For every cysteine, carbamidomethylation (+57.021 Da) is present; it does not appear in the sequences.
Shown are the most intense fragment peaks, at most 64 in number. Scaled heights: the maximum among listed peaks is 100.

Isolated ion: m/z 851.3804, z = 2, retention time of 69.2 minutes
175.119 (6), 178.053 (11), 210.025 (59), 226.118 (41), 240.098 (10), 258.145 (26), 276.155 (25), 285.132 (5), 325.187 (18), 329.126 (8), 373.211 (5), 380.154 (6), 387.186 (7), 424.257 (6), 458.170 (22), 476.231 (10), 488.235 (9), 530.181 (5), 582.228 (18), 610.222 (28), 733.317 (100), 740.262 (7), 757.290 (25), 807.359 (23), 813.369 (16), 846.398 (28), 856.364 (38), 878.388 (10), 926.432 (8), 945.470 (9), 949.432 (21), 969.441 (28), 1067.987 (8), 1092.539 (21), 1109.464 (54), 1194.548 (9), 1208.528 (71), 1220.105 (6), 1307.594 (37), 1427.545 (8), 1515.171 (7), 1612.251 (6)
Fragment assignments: none made
Best candidate: unassigned
Measured neutral mass: 1700.746 Da

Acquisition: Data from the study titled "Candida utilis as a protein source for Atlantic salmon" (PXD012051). Organism: Salmo salar. Plasma diluted to 40 µg protein, in-solution trypsin digestion, ZipTip C18 cleanup; nanoLC on 50 cm Acclaim PepMap C18 coupled to Q Exactive, DDA top-10 HCD, label-free MS1 quantification with MaxQuant. Sample details: material: blood plasma. The digest was prepared with trypsin. Data were collected on Q Exactive.